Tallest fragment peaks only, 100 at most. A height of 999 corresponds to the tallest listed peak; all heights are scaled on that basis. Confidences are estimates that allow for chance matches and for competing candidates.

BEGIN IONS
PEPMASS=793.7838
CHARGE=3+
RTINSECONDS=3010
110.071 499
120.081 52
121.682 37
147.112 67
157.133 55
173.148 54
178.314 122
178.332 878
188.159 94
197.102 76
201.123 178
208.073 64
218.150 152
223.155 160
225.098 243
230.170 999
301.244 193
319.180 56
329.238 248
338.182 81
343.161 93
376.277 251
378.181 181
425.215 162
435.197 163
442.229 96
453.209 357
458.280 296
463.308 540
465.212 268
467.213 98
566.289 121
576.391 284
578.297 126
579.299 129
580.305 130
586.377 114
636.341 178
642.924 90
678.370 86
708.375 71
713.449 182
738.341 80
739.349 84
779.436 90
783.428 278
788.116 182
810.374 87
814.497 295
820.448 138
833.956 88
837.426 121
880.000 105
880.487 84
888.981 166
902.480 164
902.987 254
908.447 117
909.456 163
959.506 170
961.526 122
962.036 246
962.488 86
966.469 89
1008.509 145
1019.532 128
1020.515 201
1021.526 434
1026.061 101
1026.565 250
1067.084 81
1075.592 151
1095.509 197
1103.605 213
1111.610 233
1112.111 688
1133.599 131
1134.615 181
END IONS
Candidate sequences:
  [+229.1629]-VEYSEEELK[+229.1629]THISK[+229.1629] [very strong]
Mods: a TMT 6/10/11-plex tag on the N-terminus, a TMT 6/10/11-plex tag on K9 and a TMT 6/10/11-plex tag on K14 | Error: -0.3 ppm | Backbone bonds with an ion: 13 of 13 | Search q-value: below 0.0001 | Measured neutral mass: 2378.330 Da
Fragment ions: 110.071 is imm(H), 223.155 is y2-H2O^2, 230.170 is whole tag, 301.244 is a1, 329.238 is b1, 338.182 is internal HIS, 376.277 is y1, 458.280 is b2, 463.308 is y2, 576.391 is y3, 586.377 is y6^2, 642.924 is y7^2, 708.375 is b4, 713.449 is y4, 783.428 is b9^2, 788.116 is precursor-NH3^3, 814.497 is y5, 833.956 is b10^2, 837.426 is b5, 880.000 is y11^2, 902.480 is b11^2, 902.987 is b11^2 iso1, 961.526 is y12^2, 962.036 is y12^2 iso1, 966.469 is b6, 1026.061 is y13^2, 1095.509 is b7

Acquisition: The sample originates from Homo sapiens. Conditions of this sample: material: cultured cells. The sample was digested using trypsin. MS2 spectra: HCD, acquired on Orbitrap Fusion Lumos.